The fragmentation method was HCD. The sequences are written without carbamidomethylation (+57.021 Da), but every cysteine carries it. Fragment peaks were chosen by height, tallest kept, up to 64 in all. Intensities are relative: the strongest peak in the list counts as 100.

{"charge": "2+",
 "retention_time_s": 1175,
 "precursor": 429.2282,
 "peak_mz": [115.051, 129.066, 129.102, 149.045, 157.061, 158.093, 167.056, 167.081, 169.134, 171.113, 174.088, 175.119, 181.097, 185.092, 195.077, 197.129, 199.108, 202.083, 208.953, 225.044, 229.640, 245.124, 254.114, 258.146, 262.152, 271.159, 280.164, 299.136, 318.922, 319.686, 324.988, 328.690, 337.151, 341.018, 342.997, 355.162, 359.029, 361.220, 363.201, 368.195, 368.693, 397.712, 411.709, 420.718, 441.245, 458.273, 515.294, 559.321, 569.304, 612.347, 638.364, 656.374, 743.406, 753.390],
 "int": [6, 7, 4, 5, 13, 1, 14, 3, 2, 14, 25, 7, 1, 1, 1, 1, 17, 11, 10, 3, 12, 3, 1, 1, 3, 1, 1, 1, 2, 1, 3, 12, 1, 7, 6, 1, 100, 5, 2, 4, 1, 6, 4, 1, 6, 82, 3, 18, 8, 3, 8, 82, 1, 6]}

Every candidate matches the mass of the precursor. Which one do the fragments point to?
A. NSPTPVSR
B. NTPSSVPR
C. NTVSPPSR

Choice A (NSPTPVSR). b and y ions that find a matching peak: 12 for A, 4 for B and 3 for C.

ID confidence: confident
Fragment ions:
175.119: y1
262.152: y2
361.220: y3
458.273: y4
229.640: y4++
559.321: y5
280.164: y5++
656.374: y6
328.690: y6++
743.406: y7
202.083: b2
299.136: b3
158.093: y1-NH3
245.124: y2-NH3
441.245: y4-NH3
271.159: y5-H2O++
638.364: y6-H2O
319.686: y6-H2O++
363.201: y7-H2O++
174.088: a2
420.718: precursor-NH3++
167.081: int SP-H2O
169.134: int PV-CO
171.113: int PT-CO
181.097: int PT-H2O
185.092: int SP
197.129: int PV
199.108: int PT